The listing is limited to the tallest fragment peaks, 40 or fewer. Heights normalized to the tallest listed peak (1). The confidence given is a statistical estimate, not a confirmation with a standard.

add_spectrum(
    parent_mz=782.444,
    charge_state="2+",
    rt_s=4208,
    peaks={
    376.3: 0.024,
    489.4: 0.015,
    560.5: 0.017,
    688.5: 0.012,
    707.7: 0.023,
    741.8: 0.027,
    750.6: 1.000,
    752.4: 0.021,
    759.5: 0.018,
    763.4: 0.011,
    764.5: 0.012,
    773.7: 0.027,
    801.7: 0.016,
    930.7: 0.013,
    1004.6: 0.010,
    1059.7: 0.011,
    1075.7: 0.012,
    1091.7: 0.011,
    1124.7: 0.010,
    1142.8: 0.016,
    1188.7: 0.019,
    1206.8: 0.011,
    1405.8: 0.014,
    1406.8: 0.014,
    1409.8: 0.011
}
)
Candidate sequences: {"(tmt)-QM(ox)EELQALK(tmt)": "90%"}
Elemental formula: C62[13C]8H120N14[15N]2O21S
Intensity explained: 8%
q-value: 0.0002
Taxon: Homo sapiens
Order not shown by the fragments: Q1-E4, L5-Q6
Fragment ions: 773.7 [p-18^2] | 376.3 [y1] | 560.5 [y3] | 489.4 [y2] | 763.4 [b4] | 1004.6 [b6]

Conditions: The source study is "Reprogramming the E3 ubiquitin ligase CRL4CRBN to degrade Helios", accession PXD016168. The specimen is from Homo sapiens. Recorded for this sample: run type: fraction series; strain: Jurkat; material: cells; health: T-cell acute lymphoblastic leukemia cell line; time: 4 hours; tmt channels: vehicle (DMSO) x3, ALV1 1 µM, ALV2 1 µM; fraction: 18. The digest was prepared with trypsin. Instrument and fragmentation method: Orbitrap Fusion Lumos, CID. MS2 resolution: low (0.5 m/z tolerance).